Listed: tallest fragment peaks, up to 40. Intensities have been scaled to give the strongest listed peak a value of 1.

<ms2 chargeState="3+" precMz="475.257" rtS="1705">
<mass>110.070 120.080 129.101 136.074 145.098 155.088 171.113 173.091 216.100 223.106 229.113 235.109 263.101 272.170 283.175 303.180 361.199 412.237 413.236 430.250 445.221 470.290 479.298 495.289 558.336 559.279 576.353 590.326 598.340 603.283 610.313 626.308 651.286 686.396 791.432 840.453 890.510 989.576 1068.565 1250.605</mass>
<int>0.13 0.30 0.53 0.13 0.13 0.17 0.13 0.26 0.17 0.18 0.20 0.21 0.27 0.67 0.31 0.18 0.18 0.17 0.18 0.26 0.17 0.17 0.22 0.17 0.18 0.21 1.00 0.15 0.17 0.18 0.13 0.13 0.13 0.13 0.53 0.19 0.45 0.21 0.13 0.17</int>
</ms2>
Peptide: ATDFVVSQPGKFK
Confidence: confident
Theoretical neutral mass: 1422.7507 Da | Intensity explained: 43% | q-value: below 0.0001 | Precursor neutral mass: 1422.749 Da
Peak labels: 120.080 [imm. F], 129.101 [y1-H2O], 145.098 [a2], 173.091 [b2], 283.175 [int PGK], 479.298 [y4], 495.289 [y9++], 576.353 [y5], 791.432 [y7], 890.510 [y8], 989.576 [y9]

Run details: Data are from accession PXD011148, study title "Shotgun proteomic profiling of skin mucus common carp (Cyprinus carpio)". Sample source (organism): Cyprinus carpio. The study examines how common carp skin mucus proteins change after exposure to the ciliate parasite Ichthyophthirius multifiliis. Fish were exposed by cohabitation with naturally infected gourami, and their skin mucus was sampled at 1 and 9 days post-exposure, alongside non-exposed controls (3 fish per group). Sample conditions: material: skin mucus; treatment: non-exposed control; group: non-exposed control. Protease: trypsin. Instrument used: TripleTOF 5600.